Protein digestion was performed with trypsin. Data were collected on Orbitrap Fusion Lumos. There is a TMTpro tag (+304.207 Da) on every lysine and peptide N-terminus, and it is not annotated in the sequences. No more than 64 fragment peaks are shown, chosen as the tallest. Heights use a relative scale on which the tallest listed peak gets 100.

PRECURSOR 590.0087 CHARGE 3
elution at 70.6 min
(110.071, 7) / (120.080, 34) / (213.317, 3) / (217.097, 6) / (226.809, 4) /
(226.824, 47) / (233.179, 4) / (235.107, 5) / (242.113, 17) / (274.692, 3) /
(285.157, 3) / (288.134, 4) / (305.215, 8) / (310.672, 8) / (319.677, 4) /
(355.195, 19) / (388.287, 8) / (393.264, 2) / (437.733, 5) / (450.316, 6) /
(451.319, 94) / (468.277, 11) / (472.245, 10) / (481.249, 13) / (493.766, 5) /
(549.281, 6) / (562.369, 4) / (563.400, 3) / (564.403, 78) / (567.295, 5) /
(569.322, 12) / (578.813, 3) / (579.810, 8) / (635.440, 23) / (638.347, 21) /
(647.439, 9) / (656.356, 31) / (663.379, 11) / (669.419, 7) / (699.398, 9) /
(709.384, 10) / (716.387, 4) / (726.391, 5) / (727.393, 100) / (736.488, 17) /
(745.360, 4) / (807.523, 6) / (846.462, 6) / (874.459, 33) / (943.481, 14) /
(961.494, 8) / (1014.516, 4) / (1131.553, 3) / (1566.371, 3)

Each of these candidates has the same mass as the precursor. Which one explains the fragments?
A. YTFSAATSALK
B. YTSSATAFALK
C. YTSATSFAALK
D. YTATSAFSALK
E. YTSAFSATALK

Answer: E
Count the b and y ions that match: 7 for A, 6 for B, 7 for C, 5 for D and 11 for E.

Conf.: high
What each peak is:
mz,ion
120.080,immonium F
217.097,internal-FS-H2O
235.107,internal-FS
305.215,tag ion
451.319,y1
468.277,b1
564.403,y2
569.322,b2
635.440,y3
638.347,b3-H2O
656.356,b3
699.398,a4
709.384,b4-H2O
727.393,b4
736.488,y4
807.523,y5
846.462,a5
874.459,b5
943.481,b6-H2O
961.494,b6
1014.516,b7-H2O